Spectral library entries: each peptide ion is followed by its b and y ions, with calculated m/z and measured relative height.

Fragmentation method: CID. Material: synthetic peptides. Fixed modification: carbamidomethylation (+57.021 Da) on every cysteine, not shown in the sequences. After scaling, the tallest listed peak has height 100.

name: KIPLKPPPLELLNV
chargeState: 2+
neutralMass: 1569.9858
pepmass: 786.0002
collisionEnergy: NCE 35
moz: [232.13, 242.19, 339.24, 345.21, 436.29, 452.32, 458.30, 557.36, 560.34, 580.42, 587.34, 665.41, 670.44, 677.47, 700.42, 727.46, 774.52, 797.48, 871.58, 894.53, 984.66, 991.58, 1113.70, 1119.68, 1226.79, 1232.76, 1329.81, 1339.87, 1442.90, 1453.91]
h: [2, 7, 17, 6, 5, 12, 16, 20, 6, 35, 12, 75, 52, 27, 34, 100, 15, 6, 10, 12, 12, 72, 19, 21, 9, 3, 26, 7, 5, 1]
label: ["y2", "b2", "b3", "y3", "b8^2", "b4", "y4", "b10^2", "y10^2", "b5", "y5", "y12^2", "b12^2", "b6", "y6", "b13^2", "b7", "y7", "b8", "y8", "b9", "y9", "b10", "y10", "b11", "y11", "y12", "b12", "y13", "b13"]

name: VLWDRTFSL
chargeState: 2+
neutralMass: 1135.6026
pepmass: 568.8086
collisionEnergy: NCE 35
moz: [213.16, 219.13, 312.18, 366.20, 369.69, 386.21, 399.24, 459.75, 462.73, 467.25, 503.26, 514.27, 519.27, 623.35, 670.37, 738.38, 771.41, 918.48, 924.46, 1005.52, 1037.54]
h: [21, 17, 1, 4, 1, 1, 6, 3, 64, 3, 30, 3, 9, 5, 6, 21, 6, 35, 100, 9, 2]
label: ["b2", "y2", "y5^2", "y3", "y6^2", "b6^2", "b3", "b7^2", "y7^2", "y4", "b8^2", "b4", "y8^2", "y5", "b5", "y6", "b6", "b7", "y7", "b8", "y8"]

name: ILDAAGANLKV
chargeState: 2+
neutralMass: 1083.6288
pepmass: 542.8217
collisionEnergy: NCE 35
moz: [227.18, 246.18, 301.19, 336.71, 342.20, 359.27, 372.22, 413.24, 429.74, 473.31, 484.28, 484.28, 486.28, 541.30, 544.35, 601.37, 612.34, 672.40, 726.38, 743.44, 839.46, 858.47, 967.56, 971.55]
h: [26, 13, 1, 1, 16, 4, 2, 15, 1, 9, 97, 97, 3, 1, 1, 53, 15, 29, 5, 16, 49, 100, 11, 5]
label: ["b2", "y2", "y6^2", "y7^2", "b3", "y3", "y8^2", "b4", "y9^2", "y4", "b5", "b10^2", "y10^2", "b6", "y5", "y6", "b7", "y7", "b8", "y8", "b9", "y9", "b10", "y10"]

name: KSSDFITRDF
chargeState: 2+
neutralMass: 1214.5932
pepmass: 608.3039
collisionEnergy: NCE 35
moz: [216.13, 281.11, 303.17, 326.18, 390.20, 418.19, 437.21, 468.25, 500.74, 525.76, 538.26, 544.26, 565.26, 651.35, 678.35, 779.39, 798.41, 913.44, 935.49, 1000.47, 1050.52, 1087.51]
h: [4, 3, 3, 1, 1, 36, 10, 21, 1, 100, 33, 1, 7, 30, 10, 5, 78, 14, 1, 43, 3, 87]
label: ["b2", "y2", "b3", "y5^2", "b7^2", "b4", "y3", "b8^2", "y8^2", "b9^2", "y4", "y9^2", "b5", "y5", "b6", "b7", "y6", "y7", "b8", "y8", "b9", "y9"]

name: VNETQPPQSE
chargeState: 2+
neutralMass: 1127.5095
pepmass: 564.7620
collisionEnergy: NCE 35
moz: [214.12, 235.09, 343.16, 444.21, 460.20, 557.26, 572.27, 669.32, 685.32, 766.37, 786.36, 894.43, 981.46, 1029.45]
h: [1, 1, 2, 2, 1, 100, 52, 1, 1, 1, 1, 1, 1, 1]
label: ["b2", "y2", "b3", "b4", "y4", "y5", "b5", "b6", "y6", "b7", "y7", "b8", "b9", "y9"]

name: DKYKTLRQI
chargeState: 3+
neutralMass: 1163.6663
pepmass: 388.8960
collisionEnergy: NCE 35
moz: [132.10, 244.13, 260.16, 265.18, 268.15, 315.70, 318.67, 375.21, 379.75, 407.19, 416.26, 453.26, 461.28, 517.29, 525.33, 529.35, 535.29, 630.39, 636.34, 749.42, 758.49, 905.52, 921.55]
h: [3, 7, 2, 5, 3, 14, 7, 5, 19, 11, 29, 7, 100, 21, 5, 37, 52, 21, 1, 1, 1, 1, 1]
label: ["y1", "b2", "y2", "y4^2", "b4^2", "y5^2", "b5^2", "b6^2", "y6^2", "b3", "y3", "b7^2", "y7^2", "b8^2", "y8^2", "y4", "b4", "y5", "b5", "b6", "y6", "b7", "y7"]

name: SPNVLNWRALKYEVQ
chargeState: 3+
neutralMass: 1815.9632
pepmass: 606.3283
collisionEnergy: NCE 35
moz: [185.09, 246.14, 299.14, 375.19, 390.22, 398.20, 425.74, 484.26, 503.79, 511.29, 538.25, 576.32, 596.83, 625.33, 640.37, 653.85, 666.35, 710.39, 721.90, 759.92, 779.43, 786.42, 811.41, 816.95, 835.95, 850.47, 865.47, 967.51, 1006.57, 1038.55, 1151.63, 1192.65, 1279.73, 1306.69, 1419.77, 1518.84]
h: [4, 1, 4, 1, 1, 17, 1, 5, 3, 6, 3, 10, 13, 2, 3, 18, 3, 83, 2, 26, 2, 12, 2, 100, 38, 4, 4, 6, 1, 1, 5, 1, 1, 1, 1, 1]
label: ["b2", "y2", "b3", "y3", "y6^2", "b4", "y7^2", "b8^2", "y8^2", "b5", "y4", "b10^2", "y9^2", "b6", "b11^2", "y10^2", "y5", "y11^2", "b12^2", "y12^2", "y6", "b13^2", "b7", "y13^2", "b14^2", "y7", "y14^2", "b8", "y8", "b9", "b10", "y9", "b11", "y10", "y11", "y12"]

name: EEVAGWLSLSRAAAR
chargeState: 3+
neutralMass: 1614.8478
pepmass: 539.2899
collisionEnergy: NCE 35
moz: [159.10, 175.12, 246.16, 259.09, 272.67, 316.19, 317.19, 358.16, 372.73, 388.23, 416.24, 429.20, 472.79, 486.22, 544.33, 565.83, 594.34, 629.85, 650.34, 679.39, 744.45, 785.38, 831.48, 944.56, 985.50, 1130.64, 1228.63, 1258.70]
h: [1, 1, 1, 1, 2, 4, 1, 1, 5, 6, 17, 1, 100, 1, 1, 15, 52, 32, 1, 17, 2, 1, 1, 1, 1, 1, 1, 1]
label: ["y3^2", "y1", "y2", "b2", "y5^2", "y6^2", "y3", "b3", "y7^2", "y4", "y8^2", "b4", "y9^2", "b5", "y5", "y10^2", "y11^2", "y12^2", "b12^2", "y13^2", "y7", "b7", "y8", "y9", "b9", "y10", "b11", "y12"]

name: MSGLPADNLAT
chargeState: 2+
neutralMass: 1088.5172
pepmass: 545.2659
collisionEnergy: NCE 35
moz: [191.10, 219.08, 276.10, 304.19, 389.19, 418.23, 486.24, 533.26, 557.28, 604.29, 672.30, 701.35, 786.35, 814.43, 871.45, 899.43, 958.48, 970.47]
h: [3, 8, 12, 1, 100, 1, 23, 2, 2, 1, 4, 36, 3, 1, 3, 11, 1, 13]
label: ["y2", "b2", "b3", "y3", "b4", "y4", "b5", "y5", "b6", "y6", "b7", "y7", "b8", "y8", "y9", "b9", "y10", "b10"]

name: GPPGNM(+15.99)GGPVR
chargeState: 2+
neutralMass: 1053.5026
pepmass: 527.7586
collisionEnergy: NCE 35
moz: [155.08, 175.12, 243.15, 252.13, 274.19, 309.16, 316.66, 371.24, 373.68, 423.20, 428.26, 450.72, 485.28, 499.25, 570.23, 627.26, 632.32, 684.28, 746.36, 781.33, 803.38, 880.40, 900.44]
h: [4, 5, 1, 2, 1, 2, 1, 5, 1, 3, 10, 77, 13, 12, 3, 2, 8, 2, 5, 1, 15, 7, 100]
label: ["b2", "y1", "y5^2", "b3", "y2", "b4", "y6^2", "y3", "y7^2", "b5", "y4", "y9^2", "y5", "y10^2", "b6", "b7", "y6", "b8", "y7", "b9", "y8", "b10", "y9"]

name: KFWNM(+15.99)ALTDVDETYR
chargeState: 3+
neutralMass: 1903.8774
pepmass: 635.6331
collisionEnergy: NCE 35
moz: [276.17, 338.18, 342.15, 362.17, 391.69, 397.69, 439.23, 449.20, 454.23, 462.25, 499.72, 504.75, 556.27, 562.27, 568.27, 576.29, 611.80, 665.30, 669.31, 683.30, 722.32, 723.33, 733.83, 782.37, 784.36, 794.37, 815.36, 865.89, 888.90, 897.39, 907.45, 998.44, 1008.50, 1111.53, 1123.52, 1182.56, 1222.59, 1329.60, 1337.62, 1567.71]
h: [3, 9, 2, 4, 6, 6, 14, 7, 14, 4, 22, 14, 6, 42, 22, 4, 91, 10, 21, 100, 3, 4, 19, 22, 20, 13, 7, 4, 12, 17, 17, 17, 6, 1, 10, 1, 1, 1, 1, 1]
label: ["b2", "y2", "y5^2", "b5^2", "y6^2", "b6^2", "y3", "y7^2", "b7^2", "b3", "y8^2", "b8^2", "y9^2", "b9^2", "y4", "b4", "b10^2", "y11^2", "b11^2", "y5", "y12^2", "b5", "b12^2", "y6", "b13^2", "b6", "y13^2", "b14^2", "y14^2", "y7", "b7", "y8", "b8", "y9", "b9", "y10", "b10", "y11", "b11", "b13"]

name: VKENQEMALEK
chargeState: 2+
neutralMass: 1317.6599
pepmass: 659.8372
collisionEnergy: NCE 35
moz: [228.17, 276.16, 296.16, 300.16, 357.21, 389.24, 460.28, 465.72, 471.26, 481.73, 522.26, 546.26, 586.78, 591.32, 599.31, 610.30, 720.36, 728.36, 848.42, 859.40, 930.43, 962.46, 1043.52, 1091.50, 1172.56, 1219.60]
h: [9, 9, 1, 1, 9, 11, 12, 2, 3, 1, 3, 2, 5, 19, 5, 80, 18, 6, 11, 8, 13, 34, 20, 100, 30, 1]
label: ["b2", "y2", "y5^2", "b5^2", "b3", "y3", "y4", "b8^2", "b4", "y8^2", "b9^2", "y9^2", "b10^2", "y5", "b5", "y10^2", "y6", "b6", "y7", "b7", "b8", "y8", "b9", "y9", "b10", "y10"]

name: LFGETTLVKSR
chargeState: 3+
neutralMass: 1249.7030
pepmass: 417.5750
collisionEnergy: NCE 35
moz: [175.12, 195.63, 245.16, 261.16, 262.15, 301.70, 318.18, 352.23, 390.25, 402.75, 447.22, 467.27, 489.31, 495.29, 495.78, 548.27, 569.32, 602.40, 649.32, 703.45, 762.40, 804.49, 861.47, 989.57, 990.56]
h: [1, 1, 1, 16, 3, 1, 1, 1, 1, 3, 1, 2, 1, 2, 100, 1, 35, 1, 1, 1, 1, 1, 1, 1, 1]
label: ["y1", "y3^2", "y4^2", "b2", "y2", "y5^2", "b3", "y6^2", "y3", "y7^2", "b4", "y8^2", "y4", "b9^2", "y9^2", "b5", "y10^2", "y5", "b6", "y6", "b7", "y7", "b8", "b9", "y9"]